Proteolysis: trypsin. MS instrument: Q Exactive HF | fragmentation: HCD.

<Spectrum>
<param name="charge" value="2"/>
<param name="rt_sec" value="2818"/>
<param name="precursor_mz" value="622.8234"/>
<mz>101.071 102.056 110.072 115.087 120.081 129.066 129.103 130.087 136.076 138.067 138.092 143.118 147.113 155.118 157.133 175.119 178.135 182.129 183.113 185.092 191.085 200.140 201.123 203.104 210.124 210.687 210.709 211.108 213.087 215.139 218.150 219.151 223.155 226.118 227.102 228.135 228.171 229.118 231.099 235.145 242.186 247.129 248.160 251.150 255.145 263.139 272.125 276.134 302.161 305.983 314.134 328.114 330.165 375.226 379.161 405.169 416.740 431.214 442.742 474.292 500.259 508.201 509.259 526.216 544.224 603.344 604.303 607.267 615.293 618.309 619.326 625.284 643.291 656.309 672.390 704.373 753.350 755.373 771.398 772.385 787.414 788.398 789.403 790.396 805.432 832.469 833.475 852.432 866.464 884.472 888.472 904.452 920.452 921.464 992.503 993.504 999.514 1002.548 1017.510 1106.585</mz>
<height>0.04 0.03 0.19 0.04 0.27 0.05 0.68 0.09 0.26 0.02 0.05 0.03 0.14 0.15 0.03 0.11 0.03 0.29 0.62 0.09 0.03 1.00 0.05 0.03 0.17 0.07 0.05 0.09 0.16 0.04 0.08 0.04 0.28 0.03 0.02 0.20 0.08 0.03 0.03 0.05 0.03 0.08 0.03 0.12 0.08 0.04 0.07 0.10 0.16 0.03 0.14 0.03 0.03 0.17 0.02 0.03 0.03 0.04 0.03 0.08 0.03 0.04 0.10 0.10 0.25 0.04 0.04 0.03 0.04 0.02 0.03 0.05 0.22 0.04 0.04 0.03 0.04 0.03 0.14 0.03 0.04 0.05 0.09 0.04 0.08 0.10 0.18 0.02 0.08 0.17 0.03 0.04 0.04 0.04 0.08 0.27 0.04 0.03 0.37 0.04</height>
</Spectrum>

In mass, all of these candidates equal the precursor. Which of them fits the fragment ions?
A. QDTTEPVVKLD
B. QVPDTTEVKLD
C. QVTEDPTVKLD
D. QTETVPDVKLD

Answer: B
The matched b and y ions number 3 for A, 10 for B, 8 for C and 3 for D.

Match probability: 99%
What each peak is:
247.129,y2
375.226,y3
474.292,y4
603.344,y5
704.373,y6
805.432,y7
920.452,y8
1017.510,y9
509.259,y9^2
228.135,b2
229.118,y2-18
787.414,y7-18
788.398,y7-17
999.514,y9-18
500.259,y9-18^2
210.124,b2-18
211.108,b2-17
625.284,b6-17
753.350,b7-18
101.071,a1
200.140,a2
314.134,int PDT
330.165,int TEV
431.214,int TTEV
544.224,int PDTTE
643.291,int PDTTEV
102.056,immonium E
921.464,y8+i